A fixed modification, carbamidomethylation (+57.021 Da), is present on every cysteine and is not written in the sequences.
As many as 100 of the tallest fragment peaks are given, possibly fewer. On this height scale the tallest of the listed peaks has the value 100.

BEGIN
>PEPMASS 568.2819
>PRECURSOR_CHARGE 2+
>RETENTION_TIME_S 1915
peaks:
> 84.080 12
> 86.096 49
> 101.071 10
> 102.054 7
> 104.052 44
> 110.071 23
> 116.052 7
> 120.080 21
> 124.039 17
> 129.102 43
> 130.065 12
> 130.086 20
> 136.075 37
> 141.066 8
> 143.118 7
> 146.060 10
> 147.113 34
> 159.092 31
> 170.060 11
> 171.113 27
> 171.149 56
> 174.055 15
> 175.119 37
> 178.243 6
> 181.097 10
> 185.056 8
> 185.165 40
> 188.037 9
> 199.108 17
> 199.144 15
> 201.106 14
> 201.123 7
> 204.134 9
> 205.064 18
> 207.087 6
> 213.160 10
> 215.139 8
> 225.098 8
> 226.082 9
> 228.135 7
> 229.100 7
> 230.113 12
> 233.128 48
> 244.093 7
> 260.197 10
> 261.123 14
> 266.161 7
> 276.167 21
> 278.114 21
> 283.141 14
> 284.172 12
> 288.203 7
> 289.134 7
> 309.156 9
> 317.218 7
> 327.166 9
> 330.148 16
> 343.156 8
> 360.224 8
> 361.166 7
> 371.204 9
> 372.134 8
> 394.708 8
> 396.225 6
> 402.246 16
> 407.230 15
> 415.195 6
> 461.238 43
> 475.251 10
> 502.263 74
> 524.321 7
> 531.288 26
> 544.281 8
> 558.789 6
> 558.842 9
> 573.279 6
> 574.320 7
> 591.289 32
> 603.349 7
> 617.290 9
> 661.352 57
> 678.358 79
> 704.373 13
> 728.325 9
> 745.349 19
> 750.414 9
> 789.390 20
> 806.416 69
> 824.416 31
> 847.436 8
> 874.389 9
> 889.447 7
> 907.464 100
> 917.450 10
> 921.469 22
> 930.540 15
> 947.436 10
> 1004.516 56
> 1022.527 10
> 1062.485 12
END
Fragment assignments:
- 175.119: y1 +R
- 288.203: y2 +I
- 402.246: y3 +N
- 531.288: y4 +E
- 678.358: y5 +F
- 806.416: y6 +Q
- 907.464: y7 +T
- 1004.516: y8 +P
- 229.100: b2 +MP
- 330.148: b3 +T
- 789.390: y6-NH3
- 394.708: y6-H2O++
- 889.447: y7-H2O
- 201.106: a2
- 309.156: internal PTQ-H2O
- 327.166: internal PTQ
- 86.096: imm. L/I
- 101.071: imm. Q
- 102.054: imm. E
- 104.052: imm. M
- 120.080: imm. F
Peptide candidates: {"MPTQFENIR": "99%"}
Modified residues: none; Formula: C49H78N14O15S; Monoisotopic mass: 1134.5492 Da; Precursor mass error: +0.1 ppm; Share of listed intensity explained: 33%; Cleavages seen: 8 of 8; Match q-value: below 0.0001; Neutral mass: 1134.549 Da; Order taken from the database: none
Likely co-fragmented peptide: LVPYSVDNVK, charge 2, m/z 567.31; its peaks: y1 147.113, b2 213.160, y3 360.224, y4 475.251, y5 574.320, y6 661.352, y7 824.416, y8 921.469

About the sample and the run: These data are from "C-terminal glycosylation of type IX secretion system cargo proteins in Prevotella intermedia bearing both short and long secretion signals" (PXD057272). The biological source of the sample is Prevotella intermedia ATCC 25611 = DSM 20706. The sample: strain: ATCC 25611; medium: brain-heart infusion and tryptic soy broth with hemin, vitamin K and cysteine; time: 24 h growth. Enzymatic digestion was performed using trypsin. The mass spectrometer was Orbitrap Fusion Lumos.